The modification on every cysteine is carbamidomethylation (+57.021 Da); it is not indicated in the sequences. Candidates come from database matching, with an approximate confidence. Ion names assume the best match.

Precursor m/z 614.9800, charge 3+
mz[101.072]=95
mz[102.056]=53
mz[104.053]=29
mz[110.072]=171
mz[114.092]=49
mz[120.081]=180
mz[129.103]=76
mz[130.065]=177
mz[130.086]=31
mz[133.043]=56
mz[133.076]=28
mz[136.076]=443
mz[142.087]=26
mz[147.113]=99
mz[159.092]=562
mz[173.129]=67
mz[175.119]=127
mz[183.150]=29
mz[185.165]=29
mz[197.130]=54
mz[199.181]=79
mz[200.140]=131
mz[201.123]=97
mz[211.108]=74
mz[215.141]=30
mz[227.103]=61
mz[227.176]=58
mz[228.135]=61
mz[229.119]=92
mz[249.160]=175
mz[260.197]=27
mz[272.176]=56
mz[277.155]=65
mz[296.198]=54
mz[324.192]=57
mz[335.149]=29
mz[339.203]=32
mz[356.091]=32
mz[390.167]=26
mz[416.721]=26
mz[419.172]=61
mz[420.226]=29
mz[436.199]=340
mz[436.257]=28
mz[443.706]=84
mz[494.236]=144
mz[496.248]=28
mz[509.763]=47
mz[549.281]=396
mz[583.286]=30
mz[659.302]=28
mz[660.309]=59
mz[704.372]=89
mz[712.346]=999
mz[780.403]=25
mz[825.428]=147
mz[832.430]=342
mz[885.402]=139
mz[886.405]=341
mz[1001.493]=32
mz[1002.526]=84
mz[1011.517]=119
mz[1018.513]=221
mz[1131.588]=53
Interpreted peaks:
ion	m/z
y5	712.346
Imm-W	159.092
Imm-Y	136.076
y4	549.281
b7	832.430
y3	436.199
b8	1018.513
internal LY-CO	249.160
Imm-H	110.072
y6	825.428
b4	494.236
a2	200.140
y1	175.119
y7	1011.517
Imm-Q	101.072
b6	704.372
b2-NH3	211.108
internal LY	277.155
y3-NH3	419.172
b2	228.135
Imm-C(cam)	133.043
internal IT-H2O	197.130
b9	1131.588
Imm-E	102.056
b8 2+	509.763
internal PIQ	339.203
b8-NH3	1001.493
internal IT	215.141
y2	335.149
b7 2+	416.721
Top hit: NLEHPIQWLYITCR
Estimated probability: 90%
Chemical formula: C84H127N23O22S | Precursor neutral mass: 1841.918 Da | Order taken from the database: N1-L2, E3-H4, P5-I6

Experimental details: Biological source: Homo sapiens. Recorded for this sample: material: cell line. The protein sample was treated with trypsin for digestion. Fragmentation was carried out by HCD.